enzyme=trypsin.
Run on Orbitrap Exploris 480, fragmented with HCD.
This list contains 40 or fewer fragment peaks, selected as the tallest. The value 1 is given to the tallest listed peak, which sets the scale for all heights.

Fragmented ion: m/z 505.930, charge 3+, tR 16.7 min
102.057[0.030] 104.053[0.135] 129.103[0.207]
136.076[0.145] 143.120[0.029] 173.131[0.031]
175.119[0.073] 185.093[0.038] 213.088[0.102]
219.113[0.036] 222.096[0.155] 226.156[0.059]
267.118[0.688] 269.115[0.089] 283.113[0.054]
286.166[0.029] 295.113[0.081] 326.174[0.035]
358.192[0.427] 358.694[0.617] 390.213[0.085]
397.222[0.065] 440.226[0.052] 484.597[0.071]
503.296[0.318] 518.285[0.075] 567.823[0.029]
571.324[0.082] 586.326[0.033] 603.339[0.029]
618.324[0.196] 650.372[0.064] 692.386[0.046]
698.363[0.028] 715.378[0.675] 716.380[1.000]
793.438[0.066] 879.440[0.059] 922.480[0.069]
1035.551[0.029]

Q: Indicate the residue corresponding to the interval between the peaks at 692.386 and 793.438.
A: The gap is 101.052, which matches threonine (T), residue mass 101.048.

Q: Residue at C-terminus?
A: R (arginine).

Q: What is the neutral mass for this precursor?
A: 1514.768 Da, obtained as 3 × (m/z − 1.00728).

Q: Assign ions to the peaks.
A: 102.057 = immonium E, 104.053 = immonium M, 136.076 = immonium Y, 175.119 = y1, 283.113 = a2, 397.222 = y7++, 484.597 = parent-CH4SO+++, 518.285 = y9++, 567.823 = y10++, 603.339 = y11++, 692.386 = y6, 793.438 = y7, 922.480 = y8, 1035.551 = y9

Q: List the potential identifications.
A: {"M(+15.99)YAVIETGGKQFR": "very high, 99%"}
Likely interfering peptide: MYPDLSQR (2+, m/z 505.24): 295.113 = b2, 390.213 = y3, 503.296 = y4, 618.324 = y5, 715.378 = y6